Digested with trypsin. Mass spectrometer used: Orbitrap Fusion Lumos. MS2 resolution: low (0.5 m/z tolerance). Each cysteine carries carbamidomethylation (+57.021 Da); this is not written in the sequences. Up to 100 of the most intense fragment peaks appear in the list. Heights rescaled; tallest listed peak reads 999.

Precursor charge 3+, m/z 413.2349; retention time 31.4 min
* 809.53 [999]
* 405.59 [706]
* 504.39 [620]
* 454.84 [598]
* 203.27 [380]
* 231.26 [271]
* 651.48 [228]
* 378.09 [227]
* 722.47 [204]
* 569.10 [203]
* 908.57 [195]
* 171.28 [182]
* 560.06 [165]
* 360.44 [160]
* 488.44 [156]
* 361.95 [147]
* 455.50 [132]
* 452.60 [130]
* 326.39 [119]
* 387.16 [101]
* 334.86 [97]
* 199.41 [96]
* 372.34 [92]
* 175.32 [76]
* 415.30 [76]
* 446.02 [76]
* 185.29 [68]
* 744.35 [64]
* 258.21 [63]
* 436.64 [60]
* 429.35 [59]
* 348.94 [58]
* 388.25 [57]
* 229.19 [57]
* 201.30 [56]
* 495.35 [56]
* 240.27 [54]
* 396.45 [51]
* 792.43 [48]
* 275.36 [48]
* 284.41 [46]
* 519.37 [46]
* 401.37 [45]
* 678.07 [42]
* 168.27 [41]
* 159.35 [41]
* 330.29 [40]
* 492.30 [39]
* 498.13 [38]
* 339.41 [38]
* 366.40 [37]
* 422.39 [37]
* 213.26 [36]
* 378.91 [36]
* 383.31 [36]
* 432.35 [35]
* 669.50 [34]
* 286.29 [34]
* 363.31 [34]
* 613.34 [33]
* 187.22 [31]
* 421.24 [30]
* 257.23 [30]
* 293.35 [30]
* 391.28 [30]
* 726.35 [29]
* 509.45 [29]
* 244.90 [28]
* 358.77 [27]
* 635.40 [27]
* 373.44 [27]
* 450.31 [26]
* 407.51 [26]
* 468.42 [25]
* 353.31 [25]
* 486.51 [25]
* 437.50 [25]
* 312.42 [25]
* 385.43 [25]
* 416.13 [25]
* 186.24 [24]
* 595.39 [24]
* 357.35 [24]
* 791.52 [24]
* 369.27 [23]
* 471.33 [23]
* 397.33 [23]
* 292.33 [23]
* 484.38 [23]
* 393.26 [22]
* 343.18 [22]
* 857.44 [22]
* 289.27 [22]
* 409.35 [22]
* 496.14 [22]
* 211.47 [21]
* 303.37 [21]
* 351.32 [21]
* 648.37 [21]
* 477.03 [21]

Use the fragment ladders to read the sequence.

For the precursor at m/z 413.2349 in charge state 3+, the neutral mass is 1236.683 Da.

The y-ion series, read from the C-terminus, with a start of 19.018 (water plus a proton):
y2 303.37: +284.35 = a gap that could be F + H, or H + M(+15.99), or K/Q + R
y3 360.44: +57.07 = G
y4 488.44: +128.00 = K/Q
y5 651.48: +163.04 = Y
y6 722.47: +70.99 = A
y7 809.53: +87.06 = S
y8 908.57: +99.04 = V
Taking the last y ion from MH+ leaves 329.12 = residues not identified by this step

Starting from a proton (1.007), the b series reads from the N-terminus:
b2 231.26: +230.25 = a gap that could be D + D, or E + T, or M + V
b3 330.29: +99.03 = V
b4 429.35: +99.06 = V

So far the sequence reads [230.25 Da]VVSAY(K/Q)G[284.35 Da], with masses in place of the unread parts.

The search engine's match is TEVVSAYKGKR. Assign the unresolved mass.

- TE: calculated 230.090, observed 230.25
- KR: calculated 284.196, observed 284.35
Whole peptide: calculated 1236.683 Da, measured 1236.683.

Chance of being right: 0.99
Peaks accounted for:
y2 303.37
y3 360.44
y4 488.44
y5 651.48
y5(2+) 326.39
y6 722.47
y6(2+) 361.95
y7 809.53
y7(2+) 405.59
y8 908.57
y8(2+) 454.84
y9(2+) 504.39
y10(2+) 569.10
b2 231.26
b3 330.29
b4 429.35
y10-H2O(2+) 560.06
a2 203.27